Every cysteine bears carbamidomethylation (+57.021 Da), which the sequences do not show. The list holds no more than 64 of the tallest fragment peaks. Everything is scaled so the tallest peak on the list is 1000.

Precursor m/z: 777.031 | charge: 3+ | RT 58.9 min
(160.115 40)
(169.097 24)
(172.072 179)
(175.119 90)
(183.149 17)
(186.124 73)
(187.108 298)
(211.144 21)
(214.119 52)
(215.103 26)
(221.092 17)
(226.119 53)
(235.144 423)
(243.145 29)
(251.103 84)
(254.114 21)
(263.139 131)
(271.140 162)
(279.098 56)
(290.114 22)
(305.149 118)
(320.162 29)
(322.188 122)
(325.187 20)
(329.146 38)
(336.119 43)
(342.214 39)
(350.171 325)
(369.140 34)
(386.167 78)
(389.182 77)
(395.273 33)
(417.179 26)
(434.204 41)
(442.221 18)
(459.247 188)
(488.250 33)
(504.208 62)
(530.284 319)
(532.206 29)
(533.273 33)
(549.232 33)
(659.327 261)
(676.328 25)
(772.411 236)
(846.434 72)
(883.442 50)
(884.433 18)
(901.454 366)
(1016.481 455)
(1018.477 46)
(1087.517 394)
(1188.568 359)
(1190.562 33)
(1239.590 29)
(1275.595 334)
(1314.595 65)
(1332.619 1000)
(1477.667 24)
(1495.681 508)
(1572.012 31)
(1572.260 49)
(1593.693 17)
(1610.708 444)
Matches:
#1 SVYVGNVDYGSTADELEAHFR | 99%
Modified residues: none
Chemical formula: C102H149N27O36
Intensity explained: 87%
Order not shown by the fragments: S1-V2, V4-V7
Explained peaks: y1 at 175.119, y2 at 322.188, y3 at 459.247, y4 at 530.284, y5 at 659.327, y6 at 772.411, y7 at 901.454, y8 at 1016.481, y9 at 1087.517, y10 at 1188.568, y11 at 1275.595, y12 at 1332.619, y13 at 1495.681, y14 at 1610.708, b2 at 187.108, b3 at 350.171, y3-NH3 at 442.221, y7-H2O at 883.442, y7-NH3 at 884.433, y13-H2O at 1477.667, y14-NH3 at 1593.693, b2-H2O at 169.097, b5-H2O at 488.250, internal GN at 172.072, internal NV-CO at 186.124, internal NV at 214.119, internal VD at 215.103, internal YG at 221.092, internal VY-CO at 235.144, internal DY-CO at 251.103, internal VY at 263.139, internal VGN at 271.140, internal DY at 279.098, internal YVG at 320.162, internal NVD at 329.146, internal DYG at 336.119, internal GNVD at 386.167, internal YVGN at 434.204

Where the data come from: Biological source: Schistosoma mansoni. Experimental condition: material: esophageal fragment; time: adult, 45 days after mouse infection. Digested with trypsin.